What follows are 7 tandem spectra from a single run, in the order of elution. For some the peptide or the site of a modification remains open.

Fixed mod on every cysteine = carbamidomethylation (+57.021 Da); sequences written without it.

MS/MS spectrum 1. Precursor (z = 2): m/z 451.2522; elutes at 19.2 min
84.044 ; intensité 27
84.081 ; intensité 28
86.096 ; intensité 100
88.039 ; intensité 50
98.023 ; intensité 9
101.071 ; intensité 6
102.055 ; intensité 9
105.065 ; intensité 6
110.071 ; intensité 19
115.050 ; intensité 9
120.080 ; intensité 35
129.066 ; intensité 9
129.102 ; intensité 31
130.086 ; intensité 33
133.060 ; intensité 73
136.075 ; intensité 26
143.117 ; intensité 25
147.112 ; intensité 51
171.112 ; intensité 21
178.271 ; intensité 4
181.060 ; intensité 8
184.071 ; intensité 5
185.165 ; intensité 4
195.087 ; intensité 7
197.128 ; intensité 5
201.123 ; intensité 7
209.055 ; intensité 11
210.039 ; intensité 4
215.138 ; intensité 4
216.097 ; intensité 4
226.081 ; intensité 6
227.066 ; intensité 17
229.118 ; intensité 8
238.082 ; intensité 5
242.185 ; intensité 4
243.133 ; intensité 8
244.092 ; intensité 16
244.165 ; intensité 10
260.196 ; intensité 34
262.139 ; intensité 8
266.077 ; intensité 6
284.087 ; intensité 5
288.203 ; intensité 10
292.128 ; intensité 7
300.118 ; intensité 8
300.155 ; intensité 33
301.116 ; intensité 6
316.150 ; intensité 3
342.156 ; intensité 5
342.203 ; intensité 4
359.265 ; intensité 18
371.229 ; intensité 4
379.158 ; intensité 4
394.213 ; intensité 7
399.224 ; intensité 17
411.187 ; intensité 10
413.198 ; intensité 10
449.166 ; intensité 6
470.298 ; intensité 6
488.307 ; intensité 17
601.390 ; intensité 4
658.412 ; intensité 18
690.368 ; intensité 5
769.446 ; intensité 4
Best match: DQGLEVLK
Est. probability: 99%
Annotation: 84.044 [imm E-H2O]; 84.081 [imm K-NH3]; 86.096 [imm L/I]; 88.039 [a1]; 101.071 [imm Q]; 102.055 [imm E]; 129.102 [y1-H2O]; 130.086 [y1-NH3]; 143.117 [int(GL-CO)]; 147.112 [y1]; 171.112 [int(GL)]; 201.123 [int(EV-CO)]; 215.138 [int(LE-CO)]; 216.097 [a2]; 226.081 [b2-H2O]; 227.066 [b2-NH3]; 229.118 [int(EV)]; 242.185 [y2-H2O]; 243.133 [int(LE)]; 244.092 [b2]; 260.196 [y2]; 284.087 [b3-NH3]; 300.155 [int(GLE)]; 301.116 [b3]; 342.203 [int(LEV)]; 359.265 [y3]; 399.224 [int(GLEV)]; 470.298 [y4-H2O]; 488.307 [y4]; 601.390 [y5]; 658.412 [y6]; 769.446 [y7-NH3]

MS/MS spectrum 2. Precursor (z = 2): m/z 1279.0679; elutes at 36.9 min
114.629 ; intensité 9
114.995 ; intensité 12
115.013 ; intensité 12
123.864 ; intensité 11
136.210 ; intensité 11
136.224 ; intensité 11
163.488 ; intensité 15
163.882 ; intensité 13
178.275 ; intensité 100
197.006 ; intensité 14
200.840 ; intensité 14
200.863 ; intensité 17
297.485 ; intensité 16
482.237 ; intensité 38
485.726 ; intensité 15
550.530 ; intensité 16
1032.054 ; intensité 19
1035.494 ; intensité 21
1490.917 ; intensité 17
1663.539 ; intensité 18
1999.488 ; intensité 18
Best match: GEIEETITESFGNDHSTLDGYSR
Est. probability: 60%
Annotation: 482.237 [y4]; 1035.494 [y9]

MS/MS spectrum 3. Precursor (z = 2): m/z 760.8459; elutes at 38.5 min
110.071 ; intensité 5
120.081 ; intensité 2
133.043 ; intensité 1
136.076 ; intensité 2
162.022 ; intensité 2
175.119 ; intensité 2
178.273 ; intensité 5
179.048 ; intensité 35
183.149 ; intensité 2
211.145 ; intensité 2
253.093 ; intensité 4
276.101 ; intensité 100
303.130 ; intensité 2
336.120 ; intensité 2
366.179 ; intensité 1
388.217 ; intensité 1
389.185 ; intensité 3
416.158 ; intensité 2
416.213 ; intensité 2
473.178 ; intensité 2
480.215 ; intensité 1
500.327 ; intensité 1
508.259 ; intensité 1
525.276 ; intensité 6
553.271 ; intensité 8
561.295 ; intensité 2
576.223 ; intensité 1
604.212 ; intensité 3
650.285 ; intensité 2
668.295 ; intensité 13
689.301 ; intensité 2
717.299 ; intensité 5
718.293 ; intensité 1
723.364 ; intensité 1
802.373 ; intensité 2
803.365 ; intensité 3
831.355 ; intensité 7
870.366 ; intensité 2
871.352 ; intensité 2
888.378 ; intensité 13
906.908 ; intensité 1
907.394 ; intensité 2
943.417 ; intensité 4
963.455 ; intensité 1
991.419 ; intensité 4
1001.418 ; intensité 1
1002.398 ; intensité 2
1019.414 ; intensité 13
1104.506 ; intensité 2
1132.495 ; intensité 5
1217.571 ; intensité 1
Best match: QM[Oxidation]IQQYEM[Oxidation]VYR
Est. probability: 80%
Annotation: 136.076 [imm Y]; 175.119 [y1]; 276.101 [b2]; 389.185 [b3]; 1132.495 [y8]

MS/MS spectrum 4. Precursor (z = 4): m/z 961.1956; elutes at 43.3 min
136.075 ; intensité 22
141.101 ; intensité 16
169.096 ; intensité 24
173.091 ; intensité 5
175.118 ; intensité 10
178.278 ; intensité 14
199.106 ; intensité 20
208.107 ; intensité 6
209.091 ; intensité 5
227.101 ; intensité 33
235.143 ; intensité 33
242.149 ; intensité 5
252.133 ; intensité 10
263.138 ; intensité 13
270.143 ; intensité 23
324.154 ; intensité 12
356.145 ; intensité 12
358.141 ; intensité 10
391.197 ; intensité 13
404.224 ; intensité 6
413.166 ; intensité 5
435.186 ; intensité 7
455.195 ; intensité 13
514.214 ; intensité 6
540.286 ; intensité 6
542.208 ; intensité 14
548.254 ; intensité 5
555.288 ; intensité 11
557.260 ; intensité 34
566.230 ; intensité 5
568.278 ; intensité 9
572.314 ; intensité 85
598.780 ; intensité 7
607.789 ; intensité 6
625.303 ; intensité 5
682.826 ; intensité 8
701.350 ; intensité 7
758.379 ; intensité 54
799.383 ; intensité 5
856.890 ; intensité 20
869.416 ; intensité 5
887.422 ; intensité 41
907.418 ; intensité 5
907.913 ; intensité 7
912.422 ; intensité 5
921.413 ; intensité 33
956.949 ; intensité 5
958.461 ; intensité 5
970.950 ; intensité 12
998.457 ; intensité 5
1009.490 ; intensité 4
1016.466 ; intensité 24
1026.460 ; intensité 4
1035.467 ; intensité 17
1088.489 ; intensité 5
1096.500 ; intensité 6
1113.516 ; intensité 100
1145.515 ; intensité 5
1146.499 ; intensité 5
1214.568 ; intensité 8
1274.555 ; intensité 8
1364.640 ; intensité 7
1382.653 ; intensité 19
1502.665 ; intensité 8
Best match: YVQPPEMIGPMRPEQFSDEVEPATPEEGEPATQR
Est. probability: 90%
Annotation: 136.075 [imm Y]; 141.101 [int(PA-CO)]; 169.096 [int(PA)]; 173.091 [int(AT)]; 175.118 [y1]; 199.106 [int(TP)]; 209.091 [int(PE-H2O)]; 227.101 [int(PE)]; 235.143 [a2]; 252.133 [int(PAT-H2O)]; 263.138 [b2]; 270.143 [int(PAT)]; 324.154 [int(PPE)]; 356.145 [int(PEE)]; 358.141 [int(PEM)]; 391.197 [b3]; 404.224 [y3]; 413.166 [int(PEEG)]; 455.195 [int(PPEM)]; 542.208 [int(PEEGE)]; 548.254 [y10-H2O++]; 555.288 [y5-NH3]; 557.260 [y10++]; 568.278 [b5-NH3]; 572.314 [y5]; 598.780 [y11-H2O++]; 607.789 [y11++]; 625.303 [int(PPEMIG)]; 682.826 [y13-H2O++]; 701.350 [y6]; 758.379 [y7]; 869.416 [y8-H2O]; 887.422 [y8]; 956.949 [prec-NH3++++]; 958.461 [b8]; 998.457 [b9-NH3]; 1016.466 [y9]; 1096.500 [y10-NH3]; 1113.516 [y10]; 1214.568 [y11]; 1364.640 [y13-H2O]; 1382.653 [y13]

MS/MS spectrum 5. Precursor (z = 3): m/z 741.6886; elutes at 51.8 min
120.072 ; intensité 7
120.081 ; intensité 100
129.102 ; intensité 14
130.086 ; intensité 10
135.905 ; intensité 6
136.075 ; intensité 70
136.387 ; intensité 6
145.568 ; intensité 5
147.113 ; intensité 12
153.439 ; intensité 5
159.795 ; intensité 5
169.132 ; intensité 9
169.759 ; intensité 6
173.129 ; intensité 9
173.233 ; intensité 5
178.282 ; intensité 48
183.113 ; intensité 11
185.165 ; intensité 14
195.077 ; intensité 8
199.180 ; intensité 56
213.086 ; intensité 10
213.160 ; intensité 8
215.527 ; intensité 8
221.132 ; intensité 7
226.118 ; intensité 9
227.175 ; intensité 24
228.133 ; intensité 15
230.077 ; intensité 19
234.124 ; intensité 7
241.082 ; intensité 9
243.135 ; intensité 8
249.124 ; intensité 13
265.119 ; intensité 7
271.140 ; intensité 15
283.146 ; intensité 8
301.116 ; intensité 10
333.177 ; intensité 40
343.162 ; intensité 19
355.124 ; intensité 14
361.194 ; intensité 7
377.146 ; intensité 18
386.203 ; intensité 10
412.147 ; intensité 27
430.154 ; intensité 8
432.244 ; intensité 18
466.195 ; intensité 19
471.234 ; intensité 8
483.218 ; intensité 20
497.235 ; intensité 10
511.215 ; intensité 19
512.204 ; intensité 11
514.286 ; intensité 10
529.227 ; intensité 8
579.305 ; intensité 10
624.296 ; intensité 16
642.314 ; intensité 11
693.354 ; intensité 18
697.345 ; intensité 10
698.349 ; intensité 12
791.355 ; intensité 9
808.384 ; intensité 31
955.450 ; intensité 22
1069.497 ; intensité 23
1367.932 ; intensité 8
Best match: EENGVLVLNDANFDNFVADK
Est. probability: 99%
Annotation: 120.081 [imm F]; 129.102 [y1-H2O]; 130.086 [y1-NH3]; 147.113 [y1]; 185.165 [int(VL-CO)]; 213.160 [int(VL)]; 228.133 [int(LN)]; 230.077 [int(ND)]; 241.082 [b2-H2O]; 271.140 [int(NGV)]; 301.116 [int(ENG)]; 333.177 [y3]; 343.162 [int(LND)]; 355.124 [b3-H2O]; 377.146 [int(NFD)]; 412.147 [b4-H2O]; 430.154 [b4]; 432.244 [y4]; 511.215 [b5-H2O]; 512.204 [b5-NH3]; 529.227 [b5]; 579.305 [y5]; 624.296 [b6-H2O]; 642.314 [b6]; 693.354 [y6]; 791.355 [y7-NH3]; 808.384 [y7]; 955.450 [y8]; 1069.497 [y9]

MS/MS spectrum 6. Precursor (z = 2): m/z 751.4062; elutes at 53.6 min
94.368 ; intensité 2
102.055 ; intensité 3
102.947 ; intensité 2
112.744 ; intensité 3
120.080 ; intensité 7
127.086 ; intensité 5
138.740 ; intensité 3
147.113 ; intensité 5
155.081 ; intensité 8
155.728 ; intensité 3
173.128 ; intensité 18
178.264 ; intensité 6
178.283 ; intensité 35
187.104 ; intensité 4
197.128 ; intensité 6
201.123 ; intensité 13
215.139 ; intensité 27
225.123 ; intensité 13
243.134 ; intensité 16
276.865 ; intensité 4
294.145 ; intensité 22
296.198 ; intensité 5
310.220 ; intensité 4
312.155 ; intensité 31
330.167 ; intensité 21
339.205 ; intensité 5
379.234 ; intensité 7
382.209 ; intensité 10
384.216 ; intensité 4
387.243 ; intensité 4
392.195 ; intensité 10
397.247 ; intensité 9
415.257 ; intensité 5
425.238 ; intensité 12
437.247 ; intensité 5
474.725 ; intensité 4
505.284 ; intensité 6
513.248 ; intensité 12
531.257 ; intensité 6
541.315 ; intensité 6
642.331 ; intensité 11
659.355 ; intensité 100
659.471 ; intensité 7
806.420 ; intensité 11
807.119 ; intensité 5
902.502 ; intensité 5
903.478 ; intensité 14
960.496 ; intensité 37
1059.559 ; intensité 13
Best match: ELSLVGPFPGLNMK
Est. probability: 99%
Annotation: 102.055 [a1]; 120.080 [imm F]; 127.086 [int(GP-CO)]; 147.113 [y1]; 155.081 [int(GP)]; 173.128 [int(LS-CO)]; 201.123 [int(LS)]; 215.139 [a2]; 225.123 [b2-H2O]; 243.134 [b2]; 312.155 [b3-H2O]; 330.167 [b3]; 382.209 [int(PGLN)]; 392.195 [y3]; 425.238 [b4-H2O]; 505.284 [y4]; 513.248 [int(PGLNM)]; 642.331 [y6-NH3]; 659.355 [y6]; 806.420 [y7]; 903.478 [y8]; 960.496 [y9]; 1059.559 [y10]

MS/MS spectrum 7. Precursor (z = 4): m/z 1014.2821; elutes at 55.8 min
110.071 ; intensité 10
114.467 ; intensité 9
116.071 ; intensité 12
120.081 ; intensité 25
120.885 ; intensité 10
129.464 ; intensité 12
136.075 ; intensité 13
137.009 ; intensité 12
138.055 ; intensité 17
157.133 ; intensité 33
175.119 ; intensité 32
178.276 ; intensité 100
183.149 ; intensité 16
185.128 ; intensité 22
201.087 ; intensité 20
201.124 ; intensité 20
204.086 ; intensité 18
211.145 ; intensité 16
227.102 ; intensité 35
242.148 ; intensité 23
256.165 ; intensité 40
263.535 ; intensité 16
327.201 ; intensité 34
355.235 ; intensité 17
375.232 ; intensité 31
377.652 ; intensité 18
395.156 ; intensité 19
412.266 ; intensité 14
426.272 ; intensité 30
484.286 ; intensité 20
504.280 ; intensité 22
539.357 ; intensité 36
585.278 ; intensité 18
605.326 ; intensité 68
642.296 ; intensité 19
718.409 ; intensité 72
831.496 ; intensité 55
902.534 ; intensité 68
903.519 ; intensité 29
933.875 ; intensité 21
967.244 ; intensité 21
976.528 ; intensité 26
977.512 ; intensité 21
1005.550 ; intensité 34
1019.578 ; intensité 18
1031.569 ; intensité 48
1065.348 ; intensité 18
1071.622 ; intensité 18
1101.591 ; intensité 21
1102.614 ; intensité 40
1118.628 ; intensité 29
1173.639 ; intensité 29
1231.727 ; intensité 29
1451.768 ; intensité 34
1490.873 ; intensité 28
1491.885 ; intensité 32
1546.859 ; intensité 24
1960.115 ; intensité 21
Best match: ALAAVLLQALDRPASPPAPSGSQQGPEEEAAEALLTETVR
Est. probability: 90%
Annotation: 157.133 [a2]; 175.119 [y1]; 185.128 [b2]; 201.087 [int(EA)]; 201.124 [int(TV)]; 227.102 [int(PE)]; 242.148 [int(LQ)]; 256.165 [b3]; 327.201 [b4]; 355.235 [int(LLQ)]; 375.232 [y3]; 426.272 [b5]; 504.280 [y4]; 539.357 [b6]; 605.326 [y5]; 718.409 [y6]; 831.496 [y7]; 902.534 [y8]; 1031.569 [y9]; 1102.614 [y10]; 1173.639 [y11]; 1490.873 [b15]; 1491.885 [b15 isotope]

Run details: The sample was taken from Homo sapiens. The study asks how leader and follower cell subpopulations, isolated from a collectively invading cancer cell population by image-guided selection (SaGA), communicate during cooperative invasion. Conditioned media from the two subpopulations were compared by label-free proteomics to define differences in their secreted proteins. Experimental condition: material: conditioned medium; strain: leader subpopulation. Digestion of the proteins employed trypsin. Note that the data were acquired on Thermo Orbitrap Fusion Lumos Tribrid with HCD fragmentation.